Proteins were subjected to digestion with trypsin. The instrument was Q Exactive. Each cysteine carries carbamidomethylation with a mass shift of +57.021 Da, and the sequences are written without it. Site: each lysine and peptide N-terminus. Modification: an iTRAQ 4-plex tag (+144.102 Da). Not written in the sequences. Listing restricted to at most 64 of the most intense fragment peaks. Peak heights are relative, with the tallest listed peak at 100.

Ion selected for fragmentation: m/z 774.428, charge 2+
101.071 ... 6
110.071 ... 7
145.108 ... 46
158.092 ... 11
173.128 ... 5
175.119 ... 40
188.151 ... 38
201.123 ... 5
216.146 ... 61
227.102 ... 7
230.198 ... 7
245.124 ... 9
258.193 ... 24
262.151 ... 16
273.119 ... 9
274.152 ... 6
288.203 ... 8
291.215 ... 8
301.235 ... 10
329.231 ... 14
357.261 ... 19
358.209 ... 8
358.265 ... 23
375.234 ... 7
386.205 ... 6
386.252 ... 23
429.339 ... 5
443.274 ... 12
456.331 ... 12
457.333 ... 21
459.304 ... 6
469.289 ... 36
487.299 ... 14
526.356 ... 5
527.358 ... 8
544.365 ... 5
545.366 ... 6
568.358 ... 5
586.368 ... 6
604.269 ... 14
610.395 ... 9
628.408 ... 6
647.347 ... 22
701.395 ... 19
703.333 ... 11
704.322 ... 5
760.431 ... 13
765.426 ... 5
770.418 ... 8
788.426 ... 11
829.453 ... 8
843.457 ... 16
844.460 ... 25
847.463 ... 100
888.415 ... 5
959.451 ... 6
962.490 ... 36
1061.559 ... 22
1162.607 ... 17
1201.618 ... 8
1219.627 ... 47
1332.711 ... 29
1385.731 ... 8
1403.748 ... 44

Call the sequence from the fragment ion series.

The neutral mass of the precursor (m/z 774.428, 2+) is 1546.841 Da.

y series, C-terminal residue first, counted from water plus a proton (19.018):
y1 175.119: +156.101 = R
y2 262.151: +87.032 = S
y3 375.234: +113.083 = L/I
y 647.347: +272.113 = a stretch of undetermined residues
y 760.431: +113.084 = L/I
y 847.463: +87.032 = S
y 962.490: +115.027 = D
y 1061.559: +99.069 = V
y 1162.607: +101.048 = T
y 1219.627: +57.020 = G
y 1332.711: +113.084 = L/I
Gap from the last y ion to MH+: 215.14 = A with the terminal +144.10

b ladder as read from the N-terminus, with a proton (1.007) as the base:
b1 216.146: +215.139 = A with the terminal +144.10
b2 329.231: +113.085 = L/I
b3 386.252: +57.021 = G
b4 487.299: +101.047 = T
b5 586.368: +99.069 = V
b6 701.395: +115.027 = D
b7 788.426: +87.031 = S

Result: ALGTVDSL[272.113 Da]LSR, incomplete where a mass is shown. Read L as L or I.

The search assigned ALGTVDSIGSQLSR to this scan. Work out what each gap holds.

272.113: GSQ, 272.112 by calculation
The whole peptide comes to 1546.844 Da, against 1546.841 measured.

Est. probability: 99%
Fragment ions:
- 101.071: imm Q
- 145.108: cleaved tag
- 158.092: y1-NH3+
- 173.128: internal TV-CO
- 175.119: y1+
- 188.151: a1+
- 201.123: internal TV
- 216.146: b1+
- 245.124: y2-NH3+
- 262.151: y2+
- 273.119: internal GSQ
- 301.235: a2+
- 329.231: b2+
- 358.209: y3-NH3+
- 375.234: y3+
- 386.205: internal IGSQ
- 386.252: b3+
- 459.304: a4+
- 469.289: b4-H2O+
- 487.299: b4+
- 568.358: b5-H2O+
- 586.368: b5+
- 647.347: y6+
- 701.395: b6+
- 760.431: y7+
- 765.426: prec-H2O++
- 770.418: b7-H2O+
- 788.426: b7+
- 829.453: y8-H2O+
- 847.463: y8+
- 962.490: y9+
- 1061.559: y10+
- 1162.607: y11+
- 1201.618: y12-H2O+
- 1219.627: y12+
- 1332.711: y13+